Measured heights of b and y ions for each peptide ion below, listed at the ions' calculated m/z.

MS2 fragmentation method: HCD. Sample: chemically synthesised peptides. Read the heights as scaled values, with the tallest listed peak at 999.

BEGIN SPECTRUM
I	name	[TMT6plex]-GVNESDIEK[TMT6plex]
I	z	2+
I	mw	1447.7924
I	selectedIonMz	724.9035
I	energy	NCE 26
M/Z        rel_int    annotation
================================
287.1917   80         b1
376.2757   519        y1
386.2601   290        b2
500.3030   130        b3
505.3183   160        y2
618.4024   969        y3
629.3456   290        b4
820.4614   280        y5
831.4046   999        b6
944.4886   150        b7
949.5040   100        y6
1063.5469  270        y7
1073.5312  370        b8
1162.6154  70         y8
END SPECTRUM

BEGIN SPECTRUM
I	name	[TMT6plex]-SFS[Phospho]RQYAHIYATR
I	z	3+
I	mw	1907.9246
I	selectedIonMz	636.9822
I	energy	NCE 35
M/Z        rel_int    annotation
================================
175.1190   999        y1
276.1666   50         y2
317.2022   170        b1
347.2037   110        y3
380.7086   180        y6(2+)
416.2272   90         y7(2+)
464.2707   60         b2
510.2671   509        y4
623.3511   440        y5
639.8387   120        y10(2+)
760.4100   390        y6
831.4471   220        y7
994.5105   140        y8
1122.5691  110        y9
END SPECTRUM

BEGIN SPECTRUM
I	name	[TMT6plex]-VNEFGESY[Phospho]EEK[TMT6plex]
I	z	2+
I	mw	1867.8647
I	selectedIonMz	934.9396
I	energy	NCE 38
M/Z        rel_int    annotation
================================
329.2386   859        b1
376.2757   999        y1
443.2816   579        b2
505.3183   480        y2
572.3242   959        b3
634.3609   280        y3
719.3926   420        b4
776.4140   260        b5
905.4566   400        b6
964.4226   270        y5
992.4886   190        b7
1150.4867  350        y7
1297.5551  220        y8
1364.5609  100        b9
1493.6035  100        b10
1540.6406  140        y10
END SPECTRUM

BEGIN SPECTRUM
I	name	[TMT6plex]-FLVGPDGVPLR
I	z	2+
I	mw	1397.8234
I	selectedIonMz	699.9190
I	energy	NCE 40
M/Z        rel_int    annotation
================================
175.1190   400        y1
271.1765   80         y5(2+)
288.2030   20         y2
377.2386   609        b1
385.2558   200        y3
484.3242   30         y4
490.3227   549        b2
541.3456   999        y5
589.3911   330        b3
646.4125   170        b4
656.3726   20         y6
753.4254   40         y7
810.4468   170        y8
858.4922   160        b6
909.5153   100        y9
915.5137   130        b7
1014.5822  70         b8
1022.5993  90         y10
END SPECTRUM

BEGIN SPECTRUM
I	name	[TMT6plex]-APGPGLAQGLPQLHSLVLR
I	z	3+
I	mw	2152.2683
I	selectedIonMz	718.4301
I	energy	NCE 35
M/Z        rel_int    annotation
================================
175.1190   70         y1
288.2030   30         y2
301.2073   150        b1
362.7269   50         y6(2+)
387.2714   30         y3
398.2601   10         b2
419.2689   10         y7(2+)
455.2816   120        b3
483.2982   10         y8(2+)
500.3555   40         y4
531.8246   290        y9(2+)
587.3875   150        y5
609.3558   480        b5
722.4398   280        b6
724.4464   250        y6
793.4769   240        b7
827.4673   10         b15(2+)
837.5305   180        y7
921.5355   70         b8
927.0414   30         y18(2+)
965.5891   80         y8
978.5570   290        b9
1062.6418  999        y9
1091.6411  150        b10
1175.7260  30         y10
1232.7473  140        y11
1360.8059  50         y12
1431.8430  30         y13
END SPECTRUM

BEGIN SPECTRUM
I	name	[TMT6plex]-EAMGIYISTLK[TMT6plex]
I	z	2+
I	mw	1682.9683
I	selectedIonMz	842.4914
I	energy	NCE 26
M/Z        rel_int    annotation
================================
359.2128   569        b1
376.2757   779        y1
430.2499   500        b2
489.3598   270        y2
561.2904   649        b3
590.4075   240        y3
618.3119   360        b4
677.4395   789        y4
731.3959   999        b5
790.5236   460        y5
894.4592   599        b6
953.5869   979        y6
1007.5433  559        b7
1066.6710  170        y7
1094.5753  180        b8
1123.6924  539        y8
1195.6230  140        b9
1254.7329  330        y9
1308.7070  150        b10
1325.7700  430        y10
END SPECTRUM

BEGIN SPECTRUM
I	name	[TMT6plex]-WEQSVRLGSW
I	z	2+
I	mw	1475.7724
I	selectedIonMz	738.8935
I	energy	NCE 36
M/Z        rel_int    annotation
================================
205.0972   500        y1
292.1292   300        y2
359.2057   60         y6(2+)
416.2495   390        b1
508.2798   460        b6(2+)
545.2921   619        b2
593.3325   70         b8(2+)
618.3358   150        y5
636.8485   330        b9(2+)
673.3507   460        b3
717.4042   190        y6
760.3827   779        b4
804.4363   220        y7
859.4511   500        b5
932.4948   859        y8
1061.5375  999        y9
END SPECTRUM

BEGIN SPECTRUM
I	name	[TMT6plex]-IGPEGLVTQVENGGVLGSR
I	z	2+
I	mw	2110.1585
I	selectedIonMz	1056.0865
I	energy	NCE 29
M/Z        rel_int    annotation
================================
175.1190   160        y1
262.1510   30         y2
319.1725   130        y3
343.2543   999        b1
400.2757   440        b2
432.2565   120        y4
531.3250   30         y5
588.3464   50         y6
626.3711   490        b4
645.3679   130        y7
683.3926   160        b5
759.4108   420        y8
796.4766   400        b6
856.4523   40         y17(2+)
884.9630   120        y18(2+)
888.4534   240        y9
895.5450   500        b7
987.5218   220        y10
996.5927   170        b8
1115.5803  200        y11
1124.6512  230        b9
1216.6281  619        y12
1223.7197  240        b10
1315.6964  380        y13
1352.7623  280        b11
1428.7805  110        y14
1466.8052  70         b12
1485.8020  529        y15
1523.8267  40         b13
1580.8481  50         b14
1614.8446  40         y16
1679.9166  80         b15
1711.8973  310        y17
1768.9188  969        y18
1793.0006  60         b16
1937.0541  90         b18
END SPECTRUM